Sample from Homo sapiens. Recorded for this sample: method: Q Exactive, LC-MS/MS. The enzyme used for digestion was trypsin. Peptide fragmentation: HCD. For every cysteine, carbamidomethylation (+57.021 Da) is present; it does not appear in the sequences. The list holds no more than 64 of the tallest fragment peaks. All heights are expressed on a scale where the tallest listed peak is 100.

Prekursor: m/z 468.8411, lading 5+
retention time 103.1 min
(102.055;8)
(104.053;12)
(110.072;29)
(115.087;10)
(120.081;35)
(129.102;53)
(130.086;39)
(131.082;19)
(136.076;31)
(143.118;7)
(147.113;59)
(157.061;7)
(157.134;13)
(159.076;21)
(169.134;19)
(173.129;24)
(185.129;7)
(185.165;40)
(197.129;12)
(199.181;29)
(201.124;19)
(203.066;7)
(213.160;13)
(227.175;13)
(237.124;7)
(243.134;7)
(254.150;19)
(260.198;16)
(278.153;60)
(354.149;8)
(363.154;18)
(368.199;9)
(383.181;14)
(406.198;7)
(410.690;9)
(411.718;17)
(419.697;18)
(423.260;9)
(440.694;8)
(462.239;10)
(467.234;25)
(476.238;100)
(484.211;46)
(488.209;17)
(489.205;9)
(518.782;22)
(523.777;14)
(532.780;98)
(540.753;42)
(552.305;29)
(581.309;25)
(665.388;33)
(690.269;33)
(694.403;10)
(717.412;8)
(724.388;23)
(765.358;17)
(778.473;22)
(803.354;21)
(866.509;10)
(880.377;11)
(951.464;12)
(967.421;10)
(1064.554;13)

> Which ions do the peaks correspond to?
* 147.113 = y1 +K
* 278.153 = y2 +M
* 765.358 = y6
* 383.181 = y6^2
* 880.377 = y7 +D
* 440.694 = y7^2
* 967.421 = y8 +S
* 484.211 = y8^2
* 540.753 = y9^2 +L
* 227.175 = b2 +LL
* 368.199 = b6^2
* 411.718 = b7^2 +S
* 951.464 = b8 +E
* 476.238 = b8^2
* 1064.554 = b9 +L
* 532.780 = b9^2
* 581.309 = b10^2 +P
* 129.102 = y1-H2O
* 130.086 = y1-NH3
* 467.234 = b8-H2O^2
* 523.777 = b9-H2O^2
* 199.181 = a2
* 169.134 = int(PV-CO)
* 173.129 = int(LS-CO)
* 185.165 = int(VL-CO)
* 197.129 = int(PV)
* 201.124 = int(LS)
* 203.066 = int(SD)
* 213.160 = int(VL)
* 243.134 = int(EL)
* 488.209 = int(DSER)
* 102.055 = immonium E
* 104.053 = immonium M
* 110.072 = immonium H
* 120.081 = immonium F

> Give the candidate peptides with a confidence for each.
LLHSFHSELPVLSDSERDMK 0.99

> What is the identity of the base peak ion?
m/z 476.238: b8^2, the first 8 residues (LLHSFHSE), charge 2+.

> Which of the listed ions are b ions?
b2, b6, b7, b8, b9 and b10.